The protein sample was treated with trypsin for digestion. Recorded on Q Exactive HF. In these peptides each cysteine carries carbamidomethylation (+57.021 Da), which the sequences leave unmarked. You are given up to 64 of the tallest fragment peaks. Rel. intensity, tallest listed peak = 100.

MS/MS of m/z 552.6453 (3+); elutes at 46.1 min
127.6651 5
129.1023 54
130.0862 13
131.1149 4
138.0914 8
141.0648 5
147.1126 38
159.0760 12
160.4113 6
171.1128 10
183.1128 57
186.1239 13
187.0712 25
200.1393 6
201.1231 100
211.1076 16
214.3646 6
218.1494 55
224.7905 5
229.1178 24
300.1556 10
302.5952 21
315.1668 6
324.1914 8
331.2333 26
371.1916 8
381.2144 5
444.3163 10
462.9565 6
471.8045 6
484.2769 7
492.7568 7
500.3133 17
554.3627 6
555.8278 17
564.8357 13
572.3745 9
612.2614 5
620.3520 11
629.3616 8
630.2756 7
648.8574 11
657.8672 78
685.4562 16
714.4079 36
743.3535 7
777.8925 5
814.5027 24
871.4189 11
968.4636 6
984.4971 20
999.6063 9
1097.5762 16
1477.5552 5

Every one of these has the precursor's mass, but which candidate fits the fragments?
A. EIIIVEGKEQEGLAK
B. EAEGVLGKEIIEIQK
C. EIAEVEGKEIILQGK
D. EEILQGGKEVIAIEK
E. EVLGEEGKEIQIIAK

E (EVLGEEGKEIQIIAK).

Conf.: firm
Peak assignments:
ion	m/z
y1	147.1126
y2	218.1494
y3	331.2333
y4	444.3163
y5	572.3745
y6	685.4562
y7	814.5027
y8 2+	471.8045
y9	999.6063
y9 2+	500.3133
y10 2+	564.8357
y11 2+	629.3616
y12 2+	657.8672
y13 2+	714.4079
b2	229.1178
y1-H2O	129.1023
y1-NH3	130.0862
y2-H2O	200.1393
y10-H2O 2+	555.8278
y11-H2O 2+	620.3520
y12-H2O 2+	648.8574
b2-H2O	211.1076
b3-H2O	324.1914
b4-H2O	381.2144
a2	201.1231
int(GE-CO)	159.0760
int(LG)	171.1128
int(GK)	186.1239
int(GE)	187.0712
int(LGE)	300.1556
int(EGK)	315.1668
int(EIQ)	371.1916
int(EIQI)	484.2769